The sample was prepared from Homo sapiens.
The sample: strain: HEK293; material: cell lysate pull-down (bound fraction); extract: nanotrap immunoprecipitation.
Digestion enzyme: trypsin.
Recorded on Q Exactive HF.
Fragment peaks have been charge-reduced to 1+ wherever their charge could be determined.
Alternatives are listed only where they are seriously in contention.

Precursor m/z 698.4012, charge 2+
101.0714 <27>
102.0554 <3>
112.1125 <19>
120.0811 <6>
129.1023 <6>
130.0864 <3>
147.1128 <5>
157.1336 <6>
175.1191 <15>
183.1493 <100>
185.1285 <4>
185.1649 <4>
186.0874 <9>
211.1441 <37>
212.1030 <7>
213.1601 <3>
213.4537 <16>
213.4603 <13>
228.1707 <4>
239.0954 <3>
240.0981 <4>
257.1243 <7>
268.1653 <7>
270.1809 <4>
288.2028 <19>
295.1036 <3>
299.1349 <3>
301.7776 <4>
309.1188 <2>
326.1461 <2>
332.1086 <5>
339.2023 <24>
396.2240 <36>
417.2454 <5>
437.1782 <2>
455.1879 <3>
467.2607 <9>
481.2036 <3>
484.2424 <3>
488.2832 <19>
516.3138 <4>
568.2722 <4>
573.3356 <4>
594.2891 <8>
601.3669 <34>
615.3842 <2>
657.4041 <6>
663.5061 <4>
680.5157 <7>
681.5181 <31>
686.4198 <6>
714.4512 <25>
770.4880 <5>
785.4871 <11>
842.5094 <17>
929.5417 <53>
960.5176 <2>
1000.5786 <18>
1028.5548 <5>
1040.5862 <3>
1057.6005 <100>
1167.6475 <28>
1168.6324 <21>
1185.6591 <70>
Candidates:
* [Delta:H(2)C(2)]-ALQGASQIIAEIR	0.85
PTMs: an acetaldehyde adduct on the N-terminus; Calculated monoisotopic mass: 1394.7882 Da; Precursor mass error: -0.2 ppm; Share of listed intensity explained: 74%; Backbone bonds with an ion: 11 of 12; From protein: Dynamin-1-like protein (DNM1L, O00429); Position in protein: 719-731; Organism: Homo sapiens; Stretches of unproven order: A1-L2
Ion assignments: immonium Q = 101.0714; immonium E = 102.0554; internal IA-28 = 157.1336; y1 = 175.1191; a2 = 183.1493; internal IA = 185.1285; internal QG = 186.0874; b2 = 211.1441; internal QGA = 257.1243; y2 = 288.2028; b3 = 339.2023; b4 = 396.2240; y3 = 417.2454; b5 = 467.2607; y4 = 488.2832; y5 = 601.3669; y6 = 714.4512; y7 = 842.5094; y8 = 929.5417; y9 = 1000.5786; y10 = 1057.6005; y11-18 = 1167.6475; y11-17 = 1168.6324; y11 = 1185.6591